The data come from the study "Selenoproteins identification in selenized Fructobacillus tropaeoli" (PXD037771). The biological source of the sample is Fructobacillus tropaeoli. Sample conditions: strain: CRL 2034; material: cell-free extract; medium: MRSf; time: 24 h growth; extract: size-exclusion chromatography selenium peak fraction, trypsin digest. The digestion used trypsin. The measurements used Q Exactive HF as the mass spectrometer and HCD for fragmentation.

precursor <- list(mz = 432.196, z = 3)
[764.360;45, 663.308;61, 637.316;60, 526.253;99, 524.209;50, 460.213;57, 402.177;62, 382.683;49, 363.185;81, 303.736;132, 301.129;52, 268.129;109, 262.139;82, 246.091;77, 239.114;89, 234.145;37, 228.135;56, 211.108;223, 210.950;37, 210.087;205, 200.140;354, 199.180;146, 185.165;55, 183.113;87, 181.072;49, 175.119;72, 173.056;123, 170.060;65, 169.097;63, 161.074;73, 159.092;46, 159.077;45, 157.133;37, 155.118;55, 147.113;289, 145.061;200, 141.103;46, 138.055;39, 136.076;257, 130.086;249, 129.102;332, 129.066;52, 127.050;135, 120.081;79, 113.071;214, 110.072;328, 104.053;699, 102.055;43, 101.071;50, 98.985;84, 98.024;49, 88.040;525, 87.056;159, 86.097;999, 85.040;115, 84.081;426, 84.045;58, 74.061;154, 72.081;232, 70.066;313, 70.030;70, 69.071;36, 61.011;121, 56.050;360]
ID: DGMNITHYTDK (very high)
Mods: none
Chemical formula: C54H83N15O20S
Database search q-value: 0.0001
Source protein: Amidophosphoribosyltransferase (purF, A0ABN9YYV0)
Residues: 242-252
Stretches of unproven order: D1-G2, M3-I5
Ions assigned: 147.113 is y_1 +K; 74.061 is y_1²⁺; 262.139 is y_2 +D; 363.185 is y_3 +T; 526.253 is y_4 +Y; 663.308 is y_5 +H; 764.360 is y_6 +T; 382.683 is y_6²⁺; 173.056 is b_2 +DG; 129.102 is y_1-H2O; 130.086 is y_1-NH3; 88.040 is a_1; 145.061 is a_2; 200.140 is int NI-CO; 228.135 is int NI; 239.114 is int TH; 246.091 is int MN; 301.129 is int HY; 402.177 is int THY; 84.081 is imm K-NH3; 86.097 is imm L/I; 87.056 is imm N; 104.053 is imm M; 110.072 is imm H; 136.076 is imm Y